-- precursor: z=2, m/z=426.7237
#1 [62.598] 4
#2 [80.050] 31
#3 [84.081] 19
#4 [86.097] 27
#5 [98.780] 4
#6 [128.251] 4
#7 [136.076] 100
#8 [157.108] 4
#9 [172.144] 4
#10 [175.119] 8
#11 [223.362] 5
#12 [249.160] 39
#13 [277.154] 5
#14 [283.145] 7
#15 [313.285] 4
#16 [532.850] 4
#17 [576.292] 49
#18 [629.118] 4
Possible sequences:
- YLGLAC[Carbamidomethyl]R: 85%
Modified residues: carbamidomethylation on C6
Monoisotopic mass: 851.4324 Da
Error: +0.6 ppm
Explained intensity: 72%
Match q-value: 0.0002
Protein: Putative aldolase LsrF (lsrF, A0A060HEH8)
Residues: 156-162
Measured neutral mass: 851.433 Da
Peak labels:
- Y immonium, 136.076
- y(5), 576.292
- a(2), 249.160
- L/I immonium, 86.097
- y(1), 175.119
- b(2), 277.154
- y(1)-H2O, 157.108

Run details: Sample source (organism): Nitrososphaera viennensis EN76. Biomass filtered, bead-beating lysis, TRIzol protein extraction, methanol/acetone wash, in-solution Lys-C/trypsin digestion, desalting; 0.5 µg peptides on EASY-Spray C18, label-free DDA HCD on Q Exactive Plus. Sample details: strain: EN76; material: cells; treatment: copper limitation (TETA chelator); time: 13 days; extract: TRIzol protein extract. Enzyme used for proteolysis: trypsin. The peptides were measured on Q Exactive Plus. Charge deconvolution was applied to those fragments whose charge was readable.